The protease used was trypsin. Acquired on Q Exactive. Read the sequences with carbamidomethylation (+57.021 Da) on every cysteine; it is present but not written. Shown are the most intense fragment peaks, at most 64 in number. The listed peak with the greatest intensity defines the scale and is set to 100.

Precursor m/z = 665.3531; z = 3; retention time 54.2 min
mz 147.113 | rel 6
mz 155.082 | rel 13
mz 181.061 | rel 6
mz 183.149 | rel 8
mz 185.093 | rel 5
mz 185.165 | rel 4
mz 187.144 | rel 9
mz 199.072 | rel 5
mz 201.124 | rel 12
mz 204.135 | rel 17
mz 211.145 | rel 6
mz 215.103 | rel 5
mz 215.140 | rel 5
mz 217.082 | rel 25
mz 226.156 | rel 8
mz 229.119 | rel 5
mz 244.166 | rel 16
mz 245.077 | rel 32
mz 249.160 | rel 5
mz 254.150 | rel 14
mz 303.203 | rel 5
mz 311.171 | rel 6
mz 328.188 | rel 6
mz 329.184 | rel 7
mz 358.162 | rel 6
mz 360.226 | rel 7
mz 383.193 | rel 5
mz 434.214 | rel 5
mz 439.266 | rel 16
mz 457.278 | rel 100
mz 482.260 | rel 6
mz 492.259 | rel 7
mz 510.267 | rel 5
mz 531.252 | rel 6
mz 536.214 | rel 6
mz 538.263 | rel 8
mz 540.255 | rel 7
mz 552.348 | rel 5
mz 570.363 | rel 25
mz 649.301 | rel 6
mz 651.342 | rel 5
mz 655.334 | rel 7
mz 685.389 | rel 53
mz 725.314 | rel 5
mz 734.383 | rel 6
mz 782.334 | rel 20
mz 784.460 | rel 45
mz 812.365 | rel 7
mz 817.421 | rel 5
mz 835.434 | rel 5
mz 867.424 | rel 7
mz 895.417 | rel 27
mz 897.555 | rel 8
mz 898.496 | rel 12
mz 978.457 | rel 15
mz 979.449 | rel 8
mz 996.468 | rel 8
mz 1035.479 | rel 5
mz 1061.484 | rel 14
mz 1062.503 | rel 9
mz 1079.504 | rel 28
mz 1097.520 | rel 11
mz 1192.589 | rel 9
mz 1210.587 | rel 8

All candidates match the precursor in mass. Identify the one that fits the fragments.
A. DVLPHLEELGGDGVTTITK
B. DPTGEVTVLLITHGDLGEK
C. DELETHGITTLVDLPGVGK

DELETHGITTLVDLPGVGK, candidate C. How many b and y ions does each candidate match? 4 for A, 1 for B and 17 for C.

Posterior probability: 0.99
Peak identities:
m/z 147.11: y1+
m/z 155.08: int. PG
m/z 183.15: int. LP-CO
m/z 187.14: int. IT-CO
m/z 201.12: int. DL-CO
m/z 204.14: y2+
m/z 211.15: int. LP
m/z 215.10: int. VD
m/z 215.14: int. IT
m/z 217.08: a2+
m/z 229.12: int. DL
m/z 245.08: b2+
m/z 254.15: int. PGV
m/z 303.20: y3+
m/z 311.17: int. PGVG
m/z 328.19: int. LVD
m/z 358.16: b3+
m/z 360.23: y4+
m/z 383.19: int. DLPG
m/z 457.28: y5+
m/z 540.26: b10-H2O++
m/z 570.36: y6+
m/z 655.33: b12++
m/z 685.39: y7+
m/z 725.31: b6+
m/z 782.33: b7+
m/z 784.46: y8+
m/z 867.42: a8+
m/z 895.42: b8+
m/z 978.46: b9-H2O+
m/z 996.47: b9+
m/z 1079.50: b10-H2O+
m/z 1097.52: b10+
m/z 1192.59: b11-H2O+
m/z 1210.59: b11+